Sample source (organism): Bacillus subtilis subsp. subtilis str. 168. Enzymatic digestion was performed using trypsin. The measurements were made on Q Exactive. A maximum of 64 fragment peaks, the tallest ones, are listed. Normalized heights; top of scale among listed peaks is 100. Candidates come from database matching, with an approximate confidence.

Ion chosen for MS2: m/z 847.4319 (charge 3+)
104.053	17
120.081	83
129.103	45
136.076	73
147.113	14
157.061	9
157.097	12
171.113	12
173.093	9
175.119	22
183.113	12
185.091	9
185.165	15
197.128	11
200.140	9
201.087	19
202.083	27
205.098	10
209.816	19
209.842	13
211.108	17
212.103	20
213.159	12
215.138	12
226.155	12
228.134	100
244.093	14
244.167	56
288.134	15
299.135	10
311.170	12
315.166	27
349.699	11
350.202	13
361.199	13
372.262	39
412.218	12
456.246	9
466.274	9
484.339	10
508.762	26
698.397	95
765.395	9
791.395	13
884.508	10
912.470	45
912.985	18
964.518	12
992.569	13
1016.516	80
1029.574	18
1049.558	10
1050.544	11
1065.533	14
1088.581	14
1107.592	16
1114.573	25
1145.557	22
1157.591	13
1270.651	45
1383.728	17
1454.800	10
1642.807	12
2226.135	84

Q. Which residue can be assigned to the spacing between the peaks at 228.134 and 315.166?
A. That is a gap of 87.032, so it matches serine (S) (residue mass 87.032).

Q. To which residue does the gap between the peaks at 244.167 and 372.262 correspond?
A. The peaks are 128.095 apart, matching lysine (K) with residue mass 128.095.

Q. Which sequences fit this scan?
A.
#1 INSPGGSITAGMAIYDTMQFIKPK (0.99)

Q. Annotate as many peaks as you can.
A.
y1 147.113
y2 244.167
y3 372.262
y8 992.569
y9 1107.592
y11 1383.728
y12 1454.800
y14 1642.807
y17^2 964.518
y21 2226.135
b2 228.134
b3 315.166
b4 412.218
b14 1270.651
y1-H2O 129.103
y2-H2O 226.155
b2-NH3 211.108
a2 200.140
internal SP-CO 157.097
internal TA 173.093
internal SP 185.091
internal IT-H2O 197.128
internal NS 202.083
internal PGG 212.103
internal IT 215.138
internal NSP 299.135
imm M 104.053
imm F 120.081
imm Y 136.076

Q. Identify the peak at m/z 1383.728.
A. Peak at m/z 1383.728, assigned y11: the last 11 residues (IYDTMQFIKPK), charge 1+.

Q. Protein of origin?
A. ATP-dependent Clp protease proteolytic subunit (clpP, P80244), residues 64 to 87.

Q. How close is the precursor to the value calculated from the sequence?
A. -3.0 ppm, based on a calculated m/z of 847.4344.